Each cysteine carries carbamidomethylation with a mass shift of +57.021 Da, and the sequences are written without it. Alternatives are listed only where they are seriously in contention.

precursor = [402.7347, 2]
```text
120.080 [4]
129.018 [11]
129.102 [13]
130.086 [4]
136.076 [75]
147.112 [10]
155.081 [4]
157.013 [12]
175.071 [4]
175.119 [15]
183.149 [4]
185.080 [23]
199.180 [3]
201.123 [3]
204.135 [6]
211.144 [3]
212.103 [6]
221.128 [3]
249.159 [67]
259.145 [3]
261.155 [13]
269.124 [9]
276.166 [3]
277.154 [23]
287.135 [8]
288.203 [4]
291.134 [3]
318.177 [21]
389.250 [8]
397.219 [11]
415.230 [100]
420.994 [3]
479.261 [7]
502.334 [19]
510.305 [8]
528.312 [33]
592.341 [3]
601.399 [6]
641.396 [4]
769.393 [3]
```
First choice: YLLPGGGK (prob. 99%)
Chemical formula: C38H61N9O10; Precursor error: +0.9 ppm; Source protein: Cobalamin adenosyltransferase-like domain-containing protein (g.24674, A0A1B6F9R1); Protein positions: 148-155; Neutral mass: 803.455 Da; Order not fixed by the main ion series: none
Peak labels: 415.230 is y5; 136.076 is Imm-Y; 249.159 is a2; 528.312 is y6; 277.154 is b2; 318.177 is y4; 129.102 is y1-H2O; 261.155 is y3; 147.112 is y1; 269.124 is int PGGG; 212.103 is int PGG; 204.135 is y2; 183.149 is int LP-CO; 130.086 is y1-NH3; 155.081 is int PG; 641.396 is y7; 211.144 is int LP; 259.145 is b2-H2O

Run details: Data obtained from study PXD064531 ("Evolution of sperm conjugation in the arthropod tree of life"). Sample conditions: organism: Cuerna striata; material: spermatostyles (pooled from several males); extract: SDS-PAGE gel slice, in-gel tryptic digest; fraction: gel slice 2. Digestion enzyme: trypsin. What were the spectra measured on? Orbitrap Fusion Lumos.